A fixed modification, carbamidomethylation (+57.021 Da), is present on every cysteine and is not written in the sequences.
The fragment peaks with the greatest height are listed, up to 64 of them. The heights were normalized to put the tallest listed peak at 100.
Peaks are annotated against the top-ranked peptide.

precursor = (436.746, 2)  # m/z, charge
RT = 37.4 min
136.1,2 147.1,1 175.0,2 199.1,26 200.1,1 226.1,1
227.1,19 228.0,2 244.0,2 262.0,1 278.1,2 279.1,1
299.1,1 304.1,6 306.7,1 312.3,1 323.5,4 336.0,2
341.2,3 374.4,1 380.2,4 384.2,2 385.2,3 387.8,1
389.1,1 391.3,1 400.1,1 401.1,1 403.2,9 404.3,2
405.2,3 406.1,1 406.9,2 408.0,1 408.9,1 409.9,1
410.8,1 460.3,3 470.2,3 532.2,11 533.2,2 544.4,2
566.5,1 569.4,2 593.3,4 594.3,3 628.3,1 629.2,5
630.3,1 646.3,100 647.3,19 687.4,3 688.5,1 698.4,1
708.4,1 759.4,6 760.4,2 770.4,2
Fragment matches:
y1 175.0
y2 304.1
y3 403.2
y4 532.2
y5 646.3
y6 759.4
y6 2+ 380.2
b2 227.1
b3 341.2
b4 470.2
y3-H2O 385.2
y5-NH3 629.2
a2 199.1
y3 isotope 404.3
y4 isotope 533.2
y5-NH3 isotope 630.3
y5 isotope 647.3
y6 isotope 760.4
Candidate sequences: {"LLNEVER": "near certain"}
PTMs: none; Molecular formula: C37H65N11O13; Calculated mass: 871.4763 Da; Explained intensity: 77%; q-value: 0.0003; From protein: DNA ligase (ligA, Q601T8); Residues: 519-525; Protein's organism: Mesomycoplasma hyopneumoniae; Residues the ladder does not order: none

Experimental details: Species in the dataset: Mesomycoplasma hyopneumoniae 232 and Mycoplasma feriruminatoris. Sample details: strain: 232; material: cells; medium: Hayflick medium without glucose with 0.5% sodium pyruvate; time: 48 h growth. The proteins underwent trypsin digestion. Precursors were fragmented using CID; instrument: LTQ Orbitrap Velos. Fragments were measured at unit resolution, so match them within 0.5 m/z.